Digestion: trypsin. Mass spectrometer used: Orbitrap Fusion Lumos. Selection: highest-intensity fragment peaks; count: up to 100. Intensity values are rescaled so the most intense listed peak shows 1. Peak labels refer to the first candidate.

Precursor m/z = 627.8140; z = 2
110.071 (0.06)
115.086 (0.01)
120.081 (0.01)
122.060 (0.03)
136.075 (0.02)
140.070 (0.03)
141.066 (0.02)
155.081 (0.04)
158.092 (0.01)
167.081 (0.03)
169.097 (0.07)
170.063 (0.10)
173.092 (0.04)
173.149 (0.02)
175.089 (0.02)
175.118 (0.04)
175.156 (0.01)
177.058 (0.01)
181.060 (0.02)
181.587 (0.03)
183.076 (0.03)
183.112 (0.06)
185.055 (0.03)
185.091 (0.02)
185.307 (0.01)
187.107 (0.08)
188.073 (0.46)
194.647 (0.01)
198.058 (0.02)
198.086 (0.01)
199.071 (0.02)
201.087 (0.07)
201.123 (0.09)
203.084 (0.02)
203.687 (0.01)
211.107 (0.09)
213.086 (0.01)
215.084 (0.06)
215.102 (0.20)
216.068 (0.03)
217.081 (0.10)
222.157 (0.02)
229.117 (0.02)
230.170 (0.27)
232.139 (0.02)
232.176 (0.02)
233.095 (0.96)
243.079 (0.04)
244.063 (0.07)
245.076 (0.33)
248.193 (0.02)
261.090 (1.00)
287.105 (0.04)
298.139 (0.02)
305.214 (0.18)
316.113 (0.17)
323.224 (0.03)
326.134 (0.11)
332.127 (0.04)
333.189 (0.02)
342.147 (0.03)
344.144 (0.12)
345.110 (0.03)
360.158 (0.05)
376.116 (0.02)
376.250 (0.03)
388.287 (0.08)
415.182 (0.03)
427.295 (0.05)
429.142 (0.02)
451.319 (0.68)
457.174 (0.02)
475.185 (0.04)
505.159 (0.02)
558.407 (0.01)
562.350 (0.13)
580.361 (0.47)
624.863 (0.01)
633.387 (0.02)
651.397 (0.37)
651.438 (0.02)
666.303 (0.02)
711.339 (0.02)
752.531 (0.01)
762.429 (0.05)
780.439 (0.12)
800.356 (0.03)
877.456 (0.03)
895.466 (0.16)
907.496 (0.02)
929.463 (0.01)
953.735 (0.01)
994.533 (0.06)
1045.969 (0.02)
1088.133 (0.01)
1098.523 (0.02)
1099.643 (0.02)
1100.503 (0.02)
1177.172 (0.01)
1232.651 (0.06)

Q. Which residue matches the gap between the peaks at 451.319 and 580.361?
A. The observed gap, 129.042, agrees with the residue mass of glutamate (E), 129.043.

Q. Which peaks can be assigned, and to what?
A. {"int EA-28": 173.092, "int EA-18": 183.076, "int VD-28": 187.107, "int EA": 201.087, "int EV-28": 201.123, "int EV-18": 211.107, "int VD": 215.102, "int DE-28": 217.081, "int EV": 229.117, "a(2)": 233.095, "b(2)-18": 243.079, "int DE": 245.076, "b(2)": 261.090, "cleaved tag": 305.214, "int DEA": 316.113, "int EVD-18": 326.134, "b(3)-18": 342.147, "int EVD": 344.144, "b(3)": 360.158, "int VDEA": 415.182, "y(1)": 451.319, "b(4)-18": 457.174, "b(4)": 475.185, "y(2)-18": 562.350, "y(2)": 580.361, "y(3)-18": 633.387, "y(3)": 651.397, "y(4)-18": 762.429, "y(4)": 780.439, "y(5)-18": 877.456, "y(5)": 895.466, "y(6)": 994.533}

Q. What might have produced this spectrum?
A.
#1 MEVDEAEK[TMTpro]	near certain